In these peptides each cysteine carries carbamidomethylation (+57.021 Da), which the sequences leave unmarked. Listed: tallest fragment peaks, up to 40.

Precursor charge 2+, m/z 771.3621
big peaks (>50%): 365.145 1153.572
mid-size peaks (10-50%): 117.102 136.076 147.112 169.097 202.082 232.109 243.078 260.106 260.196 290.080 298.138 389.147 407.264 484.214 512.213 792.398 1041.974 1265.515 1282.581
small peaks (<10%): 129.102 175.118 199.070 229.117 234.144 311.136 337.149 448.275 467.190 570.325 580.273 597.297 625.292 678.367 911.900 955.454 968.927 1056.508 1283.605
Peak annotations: y10 1153.572; b2 260.106; b3 389.147; imm(Y) 136.076; y7 792.398; y1 147.112; a2 232.109; y1-18 129.102; y4 448.275; y9 1056.508; y2 234.144; y6 678.367
Peptide call: VCEPTYNTETLSK [secure]
Modified residues: only the fixed ones
Formula: C65H104N16O25S
Calculated mass: 1540.7079 Da
Precursor error: +1.1 ppm
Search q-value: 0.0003
Protein: Uncharacterized protein (NEMVEDRAFT_v1g227192, A7SGK4)
Precursor neutral mass: 1540.710 Da
Stretches of unproven order: V1-C2, T5-Y6, T8-E9, T10-L11

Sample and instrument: The sample analysed here came from Nematostella vectensis. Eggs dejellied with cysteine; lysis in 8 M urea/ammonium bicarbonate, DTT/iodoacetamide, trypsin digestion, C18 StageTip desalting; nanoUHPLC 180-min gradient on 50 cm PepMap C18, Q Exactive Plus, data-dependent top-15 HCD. For digestion, trypsin was used. Processing: isotope clusters collapsed and converted to charge 1; other peaks left as measured.